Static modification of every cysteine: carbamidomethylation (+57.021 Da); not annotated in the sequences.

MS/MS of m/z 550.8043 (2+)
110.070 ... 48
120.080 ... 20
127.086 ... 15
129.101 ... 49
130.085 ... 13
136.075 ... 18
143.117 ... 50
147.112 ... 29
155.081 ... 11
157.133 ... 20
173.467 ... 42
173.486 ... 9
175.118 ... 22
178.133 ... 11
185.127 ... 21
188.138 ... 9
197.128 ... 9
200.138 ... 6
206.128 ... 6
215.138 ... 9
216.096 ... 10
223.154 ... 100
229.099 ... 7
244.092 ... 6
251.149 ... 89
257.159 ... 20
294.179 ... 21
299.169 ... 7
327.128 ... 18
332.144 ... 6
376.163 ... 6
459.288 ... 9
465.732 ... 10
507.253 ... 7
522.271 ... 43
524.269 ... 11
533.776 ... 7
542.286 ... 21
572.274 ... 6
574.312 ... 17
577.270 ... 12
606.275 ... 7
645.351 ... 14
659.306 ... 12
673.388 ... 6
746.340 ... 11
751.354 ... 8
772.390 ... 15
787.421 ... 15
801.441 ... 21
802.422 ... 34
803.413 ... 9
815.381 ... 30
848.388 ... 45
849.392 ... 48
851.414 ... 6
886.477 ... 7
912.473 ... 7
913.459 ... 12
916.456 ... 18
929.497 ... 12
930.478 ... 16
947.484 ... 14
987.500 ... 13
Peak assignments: y1-H2O 129.101, y1-NH3 130.085, y1 147.112, a2 157.133, b2 185.127, y4 459.288, p-NH3²⁺ 542.286, y5 574.312, y6 673.388, y7 787.421, y8 916.456, y9 987.500
Proposed sequence: LAENVDAQLK
Confidence: 90%
Mods: none
Chemical formula: C47H81N13O17
Theoretical neutral mass: 1099.5873 Da
Mass error: +6.1 ppm
Share of listed intensity explained: 19%
Bond coverage: 7 of 9
Precursor neutral mass: 1099.594 Da
Stretches of unproven order: A7-L9

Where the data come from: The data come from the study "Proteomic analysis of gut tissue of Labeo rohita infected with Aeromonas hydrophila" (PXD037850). The material is from Labeo rohita. The sample: material: intestine tissue; treatment: vehicle (PBS injection); time: 48 hours post infection. Proteolysis: trypsin. Acquisition details: instrument Orbitrap Fusion, fragmentation HCD.